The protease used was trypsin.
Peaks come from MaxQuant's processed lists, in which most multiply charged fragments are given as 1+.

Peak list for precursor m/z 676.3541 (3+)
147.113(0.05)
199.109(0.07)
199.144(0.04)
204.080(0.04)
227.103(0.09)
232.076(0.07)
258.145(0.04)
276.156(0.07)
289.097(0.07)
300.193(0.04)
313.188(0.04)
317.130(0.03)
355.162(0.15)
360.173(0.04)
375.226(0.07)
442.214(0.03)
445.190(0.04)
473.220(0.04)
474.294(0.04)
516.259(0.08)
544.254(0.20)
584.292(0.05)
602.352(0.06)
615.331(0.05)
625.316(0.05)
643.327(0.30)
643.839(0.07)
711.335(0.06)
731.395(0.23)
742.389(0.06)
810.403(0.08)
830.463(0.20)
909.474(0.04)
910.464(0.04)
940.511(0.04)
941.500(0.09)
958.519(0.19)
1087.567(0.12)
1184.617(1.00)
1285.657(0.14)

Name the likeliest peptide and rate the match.
AC[+57.0215]GVGVVVTPEQVEQVVEK (99%)

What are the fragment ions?
147.113: y1; 199.109: int(TP); 199.144: int(VV); 204.080: a2; 227.103: int(PE); 232.076: b2; 258.145: y2-H2O; 276.156: y2; 289.097: b3; 300.193: int(VVT); 313.188: int(GVGV); 317.130: int(C[+57.0215]GV); 355.162: int(PEQ); 375.226: y3; 445.190: b5; 474.294: y4; 516.259: a6; 544.254: b6; 602.352: y5; 615.331: a7; 625.316: b7-H2O; 643.327: b7; 711.335: int(PEQVEQ); 731.395: y6; 742.389: b8; 830.463: y7; 940.511: y8-H2O; 941.500: y8-NH3; 958.519: y8; 1087.567: y9; 1184.617: y10; 1285.657: y11

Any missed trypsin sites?
No missed cleavages.